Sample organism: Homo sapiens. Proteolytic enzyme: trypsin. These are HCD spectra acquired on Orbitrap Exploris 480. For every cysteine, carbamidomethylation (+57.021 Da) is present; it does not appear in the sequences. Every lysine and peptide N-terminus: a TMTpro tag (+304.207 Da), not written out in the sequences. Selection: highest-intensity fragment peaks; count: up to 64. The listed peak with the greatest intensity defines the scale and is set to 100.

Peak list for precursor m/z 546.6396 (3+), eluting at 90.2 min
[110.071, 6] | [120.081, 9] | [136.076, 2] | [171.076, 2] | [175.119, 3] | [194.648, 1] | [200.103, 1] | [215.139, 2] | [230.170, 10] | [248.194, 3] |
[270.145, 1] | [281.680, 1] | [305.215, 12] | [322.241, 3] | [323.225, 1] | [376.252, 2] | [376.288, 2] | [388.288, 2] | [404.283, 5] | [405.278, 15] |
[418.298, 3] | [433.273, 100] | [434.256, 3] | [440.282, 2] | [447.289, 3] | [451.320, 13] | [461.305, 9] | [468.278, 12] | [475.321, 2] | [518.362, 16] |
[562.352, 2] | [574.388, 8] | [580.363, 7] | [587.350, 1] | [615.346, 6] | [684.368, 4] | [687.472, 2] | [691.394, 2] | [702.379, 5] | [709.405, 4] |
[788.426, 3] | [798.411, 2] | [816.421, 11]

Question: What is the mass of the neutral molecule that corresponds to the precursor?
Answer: M = (m/z − 1.00728) × 3 = 1636.897 Da.

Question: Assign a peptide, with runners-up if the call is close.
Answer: YFSNIEEK (firm)

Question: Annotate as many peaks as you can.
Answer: {"451.32": "y1", "468.28": "b1", "305.22": "intact tag", "816.42": "b4", "120.08": "immonium F", "580.36": "y2", "615.35": "b2", "702.38": "b3", "709.41": "y3", "684.37": "b3-H2O", "788.43": "a4", "136.08": "immonium Y", "440.28": "a1", "562.35": "y2-H2O", "691.39": "y3-H2O", "798.41": "b4-H2O", "587.35": "a2", "281.68": "y2-H2O++"}